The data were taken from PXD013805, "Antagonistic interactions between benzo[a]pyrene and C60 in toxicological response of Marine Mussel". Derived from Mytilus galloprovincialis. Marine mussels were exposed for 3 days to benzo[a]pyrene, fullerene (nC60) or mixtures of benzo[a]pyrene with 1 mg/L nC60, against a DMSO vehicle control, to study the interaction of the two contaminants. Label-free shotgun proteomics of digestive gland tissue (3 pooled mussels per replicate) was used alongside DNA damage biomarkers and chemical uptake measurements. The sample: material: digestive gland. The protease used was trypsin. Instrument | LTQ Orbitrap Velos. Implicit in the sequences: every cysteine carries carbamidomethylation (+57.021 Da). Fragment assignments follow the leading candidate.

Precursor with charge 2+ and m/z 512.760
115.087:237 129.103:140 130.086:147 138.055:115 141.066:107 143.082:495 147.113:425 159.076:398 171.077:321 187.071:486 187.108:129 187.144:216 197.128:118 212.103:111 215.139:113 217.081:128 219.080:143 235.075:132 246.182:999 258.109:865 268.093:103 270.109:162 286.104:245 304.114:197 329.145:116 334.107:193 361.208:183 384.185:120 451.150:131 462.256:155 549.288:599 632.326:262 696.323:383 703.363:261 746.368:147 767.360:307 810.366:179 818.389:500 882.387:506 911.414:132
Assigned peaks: 129.103: y1-H2O, 130.086: y1-NH3, 147.113: y1, 187.144: a2, 197.128: b2-H2O, 215.139: b2, 746.368: y7-CH4SO, 810.366: y7, 911.414: y8
Possible sequences:
1) ITATQM[Oxidation]SEK	0.90
Bonds covered: 3 of 8; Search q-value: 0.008; Protein match: dihydropyrimidinase (MGAL_10B083983, A0A8B6H9E3); Position in protein: 550-558; Order taken from the database: A3-E8